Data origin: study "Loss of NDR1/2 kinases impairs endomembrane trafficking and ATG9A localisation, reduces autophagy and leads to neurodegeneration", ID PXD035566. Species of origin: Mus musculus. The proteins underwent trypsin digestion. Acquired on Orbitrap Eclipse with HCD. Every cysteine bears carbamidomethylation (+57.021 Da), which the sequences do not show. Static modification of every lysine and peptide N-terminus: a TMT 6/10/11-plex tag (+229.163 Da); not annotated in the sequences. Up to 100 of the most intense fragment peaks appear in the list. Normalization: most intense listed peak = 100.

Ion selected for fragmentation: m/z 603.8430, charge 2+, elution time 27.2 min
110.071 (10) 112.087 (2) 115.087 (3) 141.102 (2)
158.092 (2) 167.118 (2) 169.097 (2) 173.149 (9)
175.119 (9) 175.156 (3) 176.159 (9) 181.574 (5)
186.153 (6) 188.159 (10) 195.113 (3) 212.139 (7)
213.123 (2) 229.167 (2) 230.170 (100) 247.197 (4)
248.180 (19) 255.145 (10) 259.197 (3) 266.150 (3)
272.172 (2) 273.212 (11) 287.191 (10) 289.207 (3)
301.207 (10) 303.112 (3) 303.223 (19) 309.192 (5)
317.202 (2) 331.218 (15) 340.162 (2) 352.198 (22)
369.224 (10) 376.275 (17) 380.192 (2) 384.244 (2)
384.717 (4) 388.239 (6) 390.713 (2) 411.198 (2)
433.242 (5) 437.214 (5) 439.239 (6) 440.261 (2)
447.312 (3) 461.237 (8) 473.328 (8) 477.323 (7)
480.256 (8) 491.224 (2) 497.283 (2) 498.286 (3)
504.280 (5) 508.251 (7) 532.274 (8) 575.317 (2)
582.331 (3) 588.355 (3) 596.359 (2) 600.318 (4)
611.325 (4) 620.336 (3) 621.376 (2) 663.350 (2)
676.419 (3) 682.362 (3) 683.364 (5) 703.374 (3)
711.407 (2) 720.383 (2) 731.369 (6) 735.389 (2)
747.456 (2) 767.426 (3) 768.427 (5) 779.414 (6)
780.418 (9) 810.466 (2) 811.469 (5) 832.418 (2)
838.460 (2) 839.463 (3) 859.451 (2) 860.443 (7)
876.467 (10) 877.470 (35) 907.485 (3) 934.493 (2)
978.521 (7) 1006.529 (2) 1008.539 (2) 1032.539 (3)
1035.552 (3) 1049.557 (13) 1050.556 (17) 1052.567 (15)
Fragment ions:
230.170 → intact tag
352.198 → y3-NH3
303.223 → a1
331.218 → b1
255.145 → y2-NH3
369.224 → y3
876.467 → y9
175.119 → y1
480.256 → y5-NH3
508.251 → internal-PPANGA
779.414 → y8
437.214 → internal-PPANG
611.325 → y6
767.426 → b6
682.362 → y7
266.150 → internal-PPA
158.092 → y1-NH3
838.460 → b7
596.359 → b4
272.172 → y2
112.087 → imm(R-NH3)
380.192 → internal-PPAN
497.283 → y5
411.198 → internal-PANGA
440.261 → y4
810.466 → a7
340.162 → internal-PANG
Match: TPPANGAPPR - confident, 99%
PTMs: only the fixed ones | Elemental formula: C50[13C]4H88N15[15N]O15 | Theoretical neutral mass: 1205.6720 Da | Backbone bonds with an ion: 9 of 9 | Measured neutral mass: 1205.671 Da | Order not shown by the fragments: none
Apparently also in the isolation window: ACAAQTK (2+), giving y1 376.275, b2 461.237, y2 477.323, b3 532.274, y4 676.419, b5 731.369, y5 747.456, b6 832.418, y6 907.485